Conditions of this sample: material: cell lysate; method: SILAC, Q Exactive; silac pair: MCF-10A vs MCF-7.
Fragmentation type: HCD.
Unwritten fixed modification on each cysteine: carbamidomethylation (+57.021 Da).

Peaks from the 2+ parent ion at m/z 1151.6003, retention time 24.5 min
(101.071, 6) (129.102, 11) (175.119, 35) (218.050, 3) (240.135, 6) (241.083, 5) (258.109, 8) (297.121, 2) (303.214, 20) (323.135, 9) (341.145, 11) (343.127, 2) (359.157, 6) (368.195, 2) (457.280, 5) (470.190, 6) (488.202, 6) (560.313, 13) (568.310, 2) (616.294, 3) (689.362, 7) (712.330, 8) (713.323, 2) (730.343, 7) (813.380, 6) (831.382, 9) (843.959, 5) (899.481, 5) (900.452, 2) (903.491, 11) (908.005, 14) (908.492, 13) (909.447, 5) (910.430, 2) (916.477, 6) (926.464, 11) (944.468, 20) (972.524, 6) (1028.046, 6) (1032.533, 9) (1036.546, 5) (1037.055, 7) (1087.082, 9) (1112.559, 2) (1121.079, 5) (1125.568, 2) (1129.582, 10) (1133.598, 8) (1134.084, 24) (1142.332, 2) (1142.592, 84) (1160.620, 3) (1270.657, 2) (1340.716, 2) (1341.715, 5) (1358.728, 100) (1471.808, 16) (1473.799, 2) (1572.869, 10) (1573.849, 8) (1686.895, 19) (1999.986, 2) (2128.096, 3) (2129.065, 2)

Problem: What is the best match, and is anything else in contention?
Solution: ETQEKNTLPTKETIEQEKR (prob. 99%)

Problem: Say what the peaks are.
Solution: y11 at 1358.728, b10 at 1142.592, y1 at 175.119, y2 at 303.214, b8 at 944.468, y14 at 1686.895, y12 at 1471.808, y15++ at 908.005, y4 at 560.313, b3-H2O at 341.145, b8-H2O at 926.464, y7 at 903.491, y13 at 1572.869, y8 at 1032.533, y18++ at 1087.082, b7 at 831.382, b6-H2O at 712.330, int. QE at 258.109, y17++ iso1 at 1037.055, y5 at 689.362, b6 at 730.343, b4-H2O at 470.190, immonium Q at 101.071, y16++ at 972.524, b7-H2O at 813.380, b3 at 359.157, y17-NH3++ at 1028.046, b4 at 488.202, a8 at 916.477, y15-NH3++ at 899.481, y14++ at 843.959, int. KNTL at 457.280, y17++ at 1036.546, y11-NH3 at 1341.715, b18 at 2128.096, b5 at 616.294, y9 at 1160.620, y11-H2O at 1340.716, b17 at 1999.986, b6-NH3 at 713.323, b11 at 1270.657

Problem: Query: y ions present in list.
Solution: y1, y2, y4, y5, y7, y8, y9, y11, y12, y13, y14, y15, y16, y17 and y18.

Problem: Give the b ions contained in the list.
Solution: b3, b4, b5, b6, b7, b8, b10, b11, b17 and b18.

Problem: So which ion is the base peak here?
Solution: The identity of the m/z 1358.728 peak is y11: the last 11 residues (PTKETIEQEKR), charge 1+.

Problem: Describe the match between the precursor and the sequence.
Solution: Error +2.1 ppm vs. calculated m/z 1151.5979.